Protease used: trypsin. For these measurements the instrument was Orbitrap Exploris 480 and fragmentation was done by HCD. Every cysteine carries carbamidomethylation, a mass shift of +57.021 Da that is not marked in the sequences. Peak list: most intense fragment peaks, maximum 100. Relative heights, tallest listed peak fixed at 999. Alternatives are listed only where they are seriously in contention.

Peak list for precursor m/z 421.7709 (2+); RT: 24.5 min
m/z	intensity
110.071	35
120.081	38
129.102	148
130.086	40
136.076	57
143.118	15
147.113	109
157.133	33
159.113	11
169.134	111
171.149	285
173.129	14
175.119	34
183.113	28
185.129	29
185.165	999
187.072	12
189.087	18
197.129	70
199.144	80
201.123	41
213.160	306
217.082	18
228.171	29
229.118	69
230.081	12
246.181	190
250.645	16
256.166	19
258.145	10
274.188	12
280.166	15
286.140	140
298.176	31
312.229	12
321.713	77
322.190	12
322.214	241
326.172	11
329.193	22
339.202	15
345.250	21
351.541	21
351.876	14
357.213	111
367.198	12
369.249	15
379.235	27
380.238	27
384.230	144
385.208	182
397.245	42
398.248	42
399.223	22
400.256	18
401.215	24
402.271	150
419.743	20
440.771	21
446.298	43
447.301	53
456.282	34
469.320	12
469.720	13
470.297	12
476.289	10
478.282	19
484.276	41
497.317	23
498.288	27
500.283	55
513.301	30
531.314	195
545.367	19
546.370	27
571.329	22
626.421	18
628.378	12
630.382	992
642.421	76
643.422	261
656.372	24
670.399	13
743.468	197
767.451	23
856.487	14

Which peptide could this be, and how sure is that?
VIVEGVVK (firm)

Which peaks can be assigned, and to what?
185.165 [a2], 630.382 [y6], 213.160 [b2], 171.149 [VV-CO internal], 743.468 [y7], 531.314 [y5], 246.181 [y2], 385.208 [VEGV internal], 402.271 [y4], 129.102 [y1-H2O], 286.140 [VEG internal], 147.113 [y1], 199.144 [VV internal], 229.118 [VE internal], 201.123 [VE-CO internal], 130.086 [y1-NH3], 513.301 [y5-H2O], 228.171 [y2-H2O], 498.288 [b5], 399.223 [IVEG internal], 345.250 [y3], 256.166 [GVV internal], 187.072 [EG internal], 312.229 [b3], 470.297 [a5]